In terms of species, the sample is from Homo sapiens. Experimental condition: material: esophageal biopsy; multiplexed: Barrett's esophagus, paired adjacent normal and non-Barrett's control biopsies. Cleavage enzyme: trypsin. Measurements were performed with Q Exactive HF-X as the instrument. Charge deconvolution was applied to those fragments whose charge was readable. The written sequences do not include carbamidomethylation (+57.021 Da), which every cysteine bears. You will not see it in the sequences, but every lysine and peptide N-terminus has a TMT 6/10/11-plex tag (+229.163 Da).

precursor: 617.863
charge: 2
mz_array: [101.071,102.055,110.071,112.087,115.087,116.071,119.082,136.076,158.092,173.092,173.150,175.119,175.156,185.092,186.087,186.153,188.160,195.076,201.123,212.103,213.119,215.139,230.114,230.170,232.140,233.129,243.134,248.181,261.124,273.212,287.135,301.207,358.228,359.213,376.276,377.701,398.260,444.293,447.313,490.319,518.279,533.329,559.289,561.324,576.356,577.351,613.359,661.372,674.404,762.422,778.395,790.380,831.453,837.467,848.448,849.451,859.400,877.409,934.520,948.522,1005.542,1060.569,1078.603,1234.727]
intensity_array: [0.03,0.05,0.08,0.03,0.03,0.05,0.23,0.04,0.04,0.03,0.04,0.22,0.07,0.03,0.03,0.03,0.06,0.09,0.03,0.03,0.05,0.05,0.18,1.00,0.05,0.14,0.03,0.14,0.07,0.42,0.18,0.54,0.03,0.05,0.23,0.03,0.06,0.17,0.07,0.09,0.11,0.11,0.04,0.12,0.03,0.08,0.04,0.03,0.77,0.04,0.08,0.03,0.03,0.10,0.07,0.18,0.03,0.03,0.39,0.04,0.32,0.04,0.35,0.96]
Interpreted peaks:
m/z 376.276: y1 +K
m/z 490.319: y2 +N
m/z 577.351: y3 +S
m/z 674.404: y4 +P
m/z 837.467: y5 +Y
m/z 934.520: y6 +P
m/z 301.207: b1 +A
m/z 398.260: b2 +P
m/z 561.324: b3 +Y
m/z 273.212: a1
m/z 533.329: a3
m/z 1234.727: precursor
m/z 136.076: immonium Y
m/z 230.170: cleaved tag
Proposed peptide: APYPSNK
Assignment confidence: 0.99
Other contenders: none in contention
Modified residues: only the fixed ones
Chemical formula: C51[13C]8H93N11[15N]2O15
Calculated mass: 1233.7123 Da
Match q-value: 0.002